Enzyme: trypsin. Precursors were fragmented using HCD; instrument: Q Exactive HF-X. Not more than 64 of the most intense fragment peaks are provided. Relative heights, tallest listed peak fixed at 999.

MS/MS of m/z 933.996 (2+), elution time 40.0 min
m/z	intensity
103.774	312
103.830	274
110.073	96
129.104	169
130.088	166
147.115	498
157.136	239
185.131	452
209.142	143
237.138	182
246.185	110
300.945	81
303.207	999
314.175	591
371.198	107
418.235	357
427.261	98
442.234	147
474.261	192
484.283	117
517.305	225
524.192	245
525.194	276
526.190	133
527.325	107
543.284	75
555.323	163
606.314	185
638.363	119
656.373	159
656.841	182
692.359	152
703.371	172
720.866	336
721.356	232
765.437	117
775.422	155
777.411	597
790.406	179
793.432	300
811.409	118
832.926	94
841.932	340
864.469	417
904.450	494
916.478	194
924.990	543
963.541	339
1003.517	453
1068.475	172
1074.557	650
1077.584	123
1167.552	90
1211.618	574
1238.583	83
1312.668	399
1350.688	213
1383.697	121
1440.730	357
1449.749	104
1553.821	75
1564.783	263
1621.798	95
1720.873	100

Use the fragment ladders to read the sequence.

The precursor at m/z 933.996 with charge 2+ has a neutral mass of 1865.977 Da.

Reading the y ions from the C-terminus, with water plus a proton (19.018) as the start:
y1 147.115: +128.097 = K
y2 246.185: +99.070 = V
y3 303.207: +57.022 = G
y4 418.235: +115.028 = D
y5 517.305: +99.070 = V
y? 703.371: +186.066 = tentatively W, or A + D, or E + G, order unknown
y? 790.406: +87.035 = S
y? 904.450: +114.044 = N
y? 1003.517: +99.067 = V
y? 1074.557: +71.040 = A
y? 1211.618: +137.061 = H
y? 1312.668: +101.050 = T
y? 1383.697: +71.029 = A
y? 1440.730: +57.033 = G
y? 1553.821: +113.091 = L/I
From the end of the y ladder to the whole peptide (MH+): 313.16 = a gap, left open

b ladder as read from the N-terminus, with a proton (1.007) as the base:
b2 185.131: +184.124 = tentatively A + L/I, order unknown
b3 314.175: +129.044 = E
b4 427.261: +113.086 = L/I
b5 484.283: +57.022 = G
b6 555.323: +71.040 = A
b7 656.373: +101.050 = T
b8 793.432: +137.059 = H
b9 864.469: +71.037 = A
b10 963.541: +99.072 = V
b11 1077.584: +114.043 = N
b? 1350.688: +273.104 = tentatively C(+57.02) + L/I, or S + W, order unknown
b? 1449.749: +99.061 = V
b? 1564.783: +115.034 = D
b? 1621.798: +57.015 = G
b? 1720.873: +99.075 = V
Taking water and the last b ion from MH+ leaves 128.10 = K

These singly charged ions give only part of the sequence: {184.124}ELGATHAVNS{186.066}VDGVK. L stands for leucine or isoleucine, which have the same mass.

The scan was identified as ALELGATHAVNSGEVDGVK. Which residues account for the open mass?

184.124 = AL (calculated 184.121)
186.066 = GE (calculated 186.064)
The peptide's calculated mass is 1865.948 Da.

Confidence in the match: 0.99
Labelled peaks: immonium H = 110.073, y1-H2O = 129.104, y1-NH3 = 130.088, y1 = 147.115, a2 = 157.136, b2 = 185.131, y2 = 246.185, y3 = 303.207, b3 = 314.175, int ELGA = 371.198, y4 = 418.235, b4 = 427.261, b5 = 484.283, y5 = 517.305, a6 = 527.325, b6 = 555.323, y12++ = 606.314, b7-H2O = 638.363, b7 = 656.373, y13++ = 656.841, y14++ = 692.359, y7 = 703.371, y15++ = 720.866, a8 = 765.437, b8-H2O = 775.422, y16++ = 777.411, y8 = 790.406, b8 = 793.432, b17++ = 811.409, y17-H2O++ = 832.926, y17++ = 841.932, b9 = 864.469, y9 = 904.450, precursor-H2O++ = 924.990, b10 = 963.541, y10 = 1003.517, y11 = 1074.557, b11 = 1077.584, y12 = 1211.618, y13 = 1312.668, b14 = 1350.688, y14 = 1383.697, y15 = 1440.730, b15 = 1449.749, y16 = 1553.821, b16 = 1564.783, b17 = 1621.798, b18 = 1720.873